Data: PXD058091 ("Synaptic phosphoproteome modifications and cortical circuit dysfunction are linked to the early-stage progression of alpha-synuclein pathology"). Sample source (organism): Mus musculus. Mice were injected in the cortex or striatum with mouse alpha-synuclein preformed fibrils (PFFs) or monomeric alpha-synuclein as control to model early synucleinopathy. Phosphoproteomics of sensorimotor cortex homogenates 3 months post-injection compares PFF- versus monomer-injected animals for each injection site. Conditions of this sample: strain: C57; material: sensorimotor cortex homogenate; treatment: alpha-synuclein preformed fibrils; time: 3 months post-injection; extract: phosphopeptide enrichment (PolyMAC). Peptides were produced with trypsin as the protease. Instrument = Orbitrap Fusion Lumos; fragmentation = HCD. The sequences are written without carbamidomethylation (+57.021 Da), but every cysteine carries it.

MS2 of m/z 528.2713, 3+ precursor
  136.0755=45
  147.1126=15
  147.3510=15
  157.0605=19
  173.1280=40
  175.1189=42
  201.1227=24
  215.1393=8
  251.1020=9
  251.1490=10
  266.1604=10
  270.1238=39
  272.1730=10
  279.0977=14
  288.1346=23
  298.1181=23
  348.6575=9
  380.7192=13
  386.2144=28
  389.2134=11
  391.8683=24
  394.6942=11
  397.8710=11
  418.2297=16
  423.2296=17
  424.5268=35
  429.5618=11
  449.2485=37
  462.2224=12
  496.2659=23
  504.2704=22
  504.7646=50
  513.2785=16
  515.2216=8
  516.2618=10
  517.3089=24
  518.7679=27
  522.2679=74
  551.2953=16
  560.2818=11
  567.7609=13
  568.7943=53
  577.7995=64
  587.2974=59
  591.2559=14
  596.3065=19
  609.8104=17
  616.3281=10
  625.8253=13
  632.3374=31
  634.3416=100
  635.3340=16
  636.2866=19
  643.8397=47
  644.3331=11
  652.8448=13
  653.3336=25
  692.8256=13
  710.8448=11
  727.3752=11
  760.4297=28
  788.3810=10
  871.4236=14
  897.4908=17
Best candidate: EWLEQHKDKVDR
ID confidence: confident, 99%
Could also be: none found
Monoisotopic mass: 1581.7900 Da
Precursor mass error: +1.3 ppm
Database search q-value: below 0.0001
Protein: ADP-ribose glycohydrolase MACROD1 (Macrod1, Q922B1)
Location: 287-298
Species: Mus musculus
Marked peaks:
  136.0755=45 "unassigned"
  147.1126=15 "unassigned"
  147.3510=15 "unassigned"
  157.0605=19 "unassigned"
  173.1280=40 "unassigned"
  175.1189=42 "y1"
  201.1227=24 "unassigned"
  215.1393=8 "unassigned"
  251.1020=9 "unassigned"
  251.1490=10 "unassigned"
  266.1604=10 "int. HK"
  270.1238=39 "unassigned"
  272.1730=10 "unassigned"
  279.0977=14 "unassigned"
  288.1346=23 "a2"
  298.1181=23 "b2-H2O"
  348.6575=9 "unassigned"
  380.7192=13 "y6++"
  386.2144=28 "unassigned"
  389.2134=11 "y3"
  391.8683=24 "unassigned"
  394.6942=11 "unassigned"
  397.8710=11 "unassigned"
  418.2297=16 "unassigned"
  423.2296=17 "y10+++"
  424.5268=35 "unassigned"
  429.5618=11 "unassigned"
  449.2485=37 "y7++"
  462.2224=12 "unassigned"
  496.2659=23 "unassigned"
  504.2704=22 "y8-H2O++"
  504.7646=50 "y8-NH3++"
  513.2785=16 "y8++"
  515.2216=8 "unassigned"
  516.2618=10 "unassigned"
  517.3089=24 "y4"
  518.7679=27 "unassigned"
  522.2679=74 "precursor-H2O+++"
  551.2953=16 "unassigned"
  560.2818=11 "unassigned"
  567.7609=13 "unassigned"
  568.7943=53 "y9-H2O++"
  577.7995=64 "y9++"
  587.2974=59 "unassigned"
  591.2559=14 "unassigned"
  596.3065=19 "unassigned"
  609.8104=17 "unassigned"
  616.3281=10 "unassigned"
  625.8253=13 "y10-NH3++"
  632.3374=31 "y5"
  634.3416=100 "y10++"
  635.3340=16 "unassigned"
  636.2866=19 "unassigned"
  643.8397=47 "unassigned"
  644.3331=11 "unassigned"
  652.8448=13 "unassigned"
  653.3336=25 "unassigned"
  692.8256=13 "unassigned"
  710.8448=11 "unassigned"
  727.3752=11 "y11++"
  760.4297=28 "y6"
  788.3810=10 "unassigned"
  871.4236=14 "unassigned"
  897.4908=17 "y7"